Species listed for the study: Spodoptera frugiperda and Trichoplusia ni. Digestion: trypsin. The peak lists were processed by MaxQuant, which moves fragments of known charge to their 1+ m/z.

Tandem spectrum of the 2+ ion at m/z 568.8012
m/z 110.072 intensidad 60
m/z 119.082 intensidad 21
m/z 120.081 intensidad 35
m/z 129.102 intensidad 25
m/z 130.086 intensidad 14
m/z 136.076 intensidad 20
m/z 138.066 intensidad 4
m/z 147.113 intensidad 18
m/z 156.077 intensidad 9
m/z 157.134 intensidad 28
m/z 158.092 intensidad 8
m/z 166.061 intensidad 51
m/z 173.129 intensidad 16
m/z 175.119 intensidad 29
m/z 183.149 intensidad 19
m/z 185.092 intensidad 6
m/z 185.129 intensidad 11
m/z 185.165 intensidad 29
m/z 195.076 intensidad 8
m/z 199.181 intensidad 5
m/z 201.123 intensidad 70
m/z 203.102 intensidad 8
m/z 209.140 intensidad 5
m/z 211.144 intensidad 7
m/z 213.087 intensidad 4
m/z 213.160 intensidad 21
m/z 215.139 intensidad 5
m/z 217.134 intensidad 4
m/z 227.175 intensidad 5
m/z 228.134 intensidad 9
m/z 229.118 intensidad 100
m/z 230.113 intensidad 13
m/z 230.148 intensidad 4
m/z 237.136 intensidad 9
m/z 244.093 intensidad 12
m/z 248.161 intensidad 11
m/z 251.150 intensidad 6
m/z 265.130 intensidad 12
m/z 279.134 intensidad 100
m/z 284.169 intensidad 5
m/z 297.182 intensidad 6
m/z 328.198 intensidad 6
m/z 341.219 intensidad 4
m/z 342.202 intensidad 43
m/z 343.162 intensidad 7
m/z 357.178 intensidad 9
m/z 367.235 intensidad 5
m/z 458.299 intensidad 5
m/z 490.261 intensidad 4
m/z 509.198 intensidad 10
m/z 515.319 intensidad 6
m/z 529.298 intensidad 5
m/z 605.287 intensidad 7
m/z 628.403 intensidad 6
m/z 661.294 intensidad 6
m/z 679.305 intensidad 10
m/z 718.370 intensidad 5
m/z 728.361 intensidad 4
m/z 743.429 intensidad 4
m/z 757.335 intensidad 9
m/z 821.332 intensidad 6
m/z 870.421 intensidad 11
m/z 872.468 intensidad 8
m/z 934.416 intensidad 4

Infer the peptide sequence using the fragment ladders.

Charge 2+ and m/z 568.8012 put the neutral mass of the precursor at 1135.588 Da.

The y ladder begins at 19.018 (water plus a proton) and is read from the C-terminus:
y1 147.113: +128.095 = K
y2 248.161: +101.048 = T
y4 458.299: +210.138 = a gap, perhaps L/I + P
y5 515.319: +57.020 = G
y6 628.403: +113.084 = L/I
y7 743.429: +115.026 = D
y8 872.468: +129.039 = E
The last y ion falls 264.13 short of MH+, which corresponds to a gap, perhaps T + Y

b ladder, starting at 1.007 for a proton, read from the N-terminus:
b1 166.061: +165.054 = H with the terminal +27.99
b2 265.130: +99.069 = V
b4 509.198: +244.068 = a gap, perhaps D + E
b6 679.305: +170.107 = a gap, perhaps A + V, or G + L/I

Combined: (+27.99)-HVEDLG<gap 210.138>TK. These steps give only the mass of each gap. L = Leu or Ile.

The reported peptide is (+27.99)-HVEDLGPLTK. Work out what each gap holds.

The gap of 210.138 is PL, calculated 210.137.
Peptide mass: 1135.587 Da (calculated).

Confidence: good
Matched peaks: 110.07 [imm. H], 129.10 [y1-H2O], 130.09 [y1-NH3], 138.07 [a1], 147.11 [y1], 166.06 [b1], 230.15 [y2-H2O], 237.14 [a2], 248.16 [y2], 265.13 [b2], 458.30 [y4], 509.20 [b4], 515.32 [y5], 628.40 [y6], 661.29 [b6-H2O], 679.31 [b6], 743.43 [y7], 872.47 [y8]